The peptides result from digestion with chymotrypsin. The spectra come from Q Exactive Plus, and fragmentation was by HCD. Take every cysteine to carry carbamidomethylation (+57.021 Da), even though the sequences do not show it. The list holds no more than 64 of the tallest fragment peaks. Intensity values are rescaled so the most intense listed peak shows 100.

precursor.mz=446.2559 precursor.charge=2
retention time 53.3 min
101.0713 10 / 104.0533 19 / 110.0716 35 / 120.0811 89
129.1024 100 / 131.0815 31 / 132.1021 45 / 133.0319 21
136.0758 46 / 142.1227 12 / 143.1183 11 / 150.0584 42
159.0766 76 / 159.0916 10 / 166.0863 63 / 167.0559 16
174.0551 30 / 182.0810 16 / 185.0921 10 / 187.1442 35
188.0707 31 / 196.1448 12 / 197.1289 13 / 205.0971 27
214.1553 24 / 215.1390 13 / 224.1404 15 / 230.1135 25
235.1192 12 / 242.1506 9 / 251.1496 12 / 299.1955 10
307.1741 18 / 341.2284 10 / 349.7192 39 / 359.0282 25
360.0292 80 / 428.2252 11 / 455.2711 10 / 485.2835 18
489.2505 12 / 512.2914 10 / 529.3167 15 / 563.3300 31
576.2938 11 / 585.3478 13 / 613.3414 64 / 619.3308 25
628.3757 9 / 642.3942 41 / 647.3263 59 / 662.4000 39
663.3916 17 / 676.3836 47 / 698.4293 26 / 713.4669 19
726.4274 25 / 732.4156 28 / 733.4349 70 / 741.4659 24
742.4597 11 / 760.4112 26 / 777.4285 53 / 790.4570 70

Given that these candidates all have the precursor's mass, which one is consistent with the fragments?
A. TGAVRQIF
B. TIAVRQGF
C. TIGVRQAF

Chosen: A (TGAVRQIF).

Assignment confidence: very high
Peak identities: immonium Q = 101.0713; immonium F = 120.0811; a2 = 131.0815; b2 = 159.0766; y1 = 166.0863; b3 = 230.1135; b6++ = 307.1741; internal-AVRQ = 455.2711; b5 = 485.2835; y4 = 563.3300; a6 = 585.3478; b6 = 613.3414; y5 = 662.4000; a7 = 698.4293; b7 = 726.4274; y6 = 733.4349; y7 = 790.4570